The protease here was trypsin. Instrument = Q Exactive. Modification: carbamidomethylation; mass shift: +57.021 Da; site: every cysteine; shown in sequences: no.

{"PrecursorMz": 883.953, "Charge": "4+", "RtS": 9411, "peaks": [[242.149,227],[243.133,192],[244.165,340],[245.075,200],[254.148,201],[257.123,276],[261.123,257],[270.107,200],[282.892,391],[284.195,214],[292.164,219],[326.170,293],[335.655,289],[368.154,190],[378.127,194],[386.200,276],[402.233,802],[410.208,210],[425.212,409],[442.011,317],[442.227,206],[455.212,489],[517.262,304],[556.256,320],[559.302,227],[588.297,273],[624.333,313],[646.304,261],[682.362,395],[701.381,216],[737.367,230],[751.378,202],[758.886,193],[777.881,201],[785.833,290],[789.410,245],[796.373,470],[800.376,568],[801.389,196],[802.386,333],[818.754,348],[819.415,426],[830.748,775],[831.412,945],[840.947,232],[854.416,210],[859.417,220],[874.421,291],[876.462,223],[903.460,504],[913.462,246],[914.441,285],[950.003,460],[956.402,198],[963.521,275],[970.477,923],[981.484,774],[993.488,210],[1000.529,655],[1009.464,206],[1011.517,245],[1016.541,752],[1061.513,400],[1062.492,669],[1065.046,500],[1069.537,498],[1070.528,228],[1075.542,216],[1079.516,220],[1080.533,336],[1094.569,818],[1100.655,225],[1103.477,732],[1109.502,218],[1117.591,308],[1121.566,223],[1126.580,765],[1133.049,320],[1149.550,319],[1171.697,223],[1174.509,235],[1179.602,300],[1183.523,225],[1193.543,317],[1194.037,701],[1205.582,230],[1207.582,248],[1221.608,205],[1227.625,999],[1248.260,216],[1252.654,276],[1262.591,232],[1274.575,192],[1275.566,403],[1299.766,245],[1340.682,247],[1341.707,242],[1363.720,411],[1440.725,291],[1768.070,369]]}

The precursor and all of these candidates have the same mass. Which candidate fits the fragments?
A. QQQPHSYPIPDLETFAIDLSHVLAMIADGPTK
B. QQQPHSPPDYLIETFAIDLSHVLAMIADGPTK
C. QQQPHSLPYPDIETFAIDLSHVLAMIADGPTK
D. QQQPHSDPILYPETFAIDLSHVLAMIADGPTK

C, sequence QQQPHSLPYPDIETFAIDLSHVLAMIADGPTK. b and y ion matches: 17 for A, 14 for B, 19 for C and 13 for D.

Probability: 0.99
Assignments: 1227.625: y23^2 | 402.233: y4 | 1016.541: y10 | 1062.492: b9-NH3 | 1000.529: y19^2 | 903.460: y9 | 1065.046: y20^2 | 455.212: internal-PDIE | 950.003: y18^2 | 819.415: b7 | 1061.513: b9-H2O | 818.754: y23^3 | 802.386: b7-NH3 | 556.256: internal-PDIET | 517.262: y5 | 326.170: internal-PDI | 1252.654: y12 | 257.123: b2 | 588.297: y6 | 646.304: b11^2 | 840.947: y16^2 | 876.462: y17^2 | 1079.516: b9 | 701.381: y7 | 284.195: internal-VLA | 410.208: b7^2 | 270.107: internal-DGP | 801.389: b7-H2O | 1274.575: b11-NH3 | 368.154: b3-NH3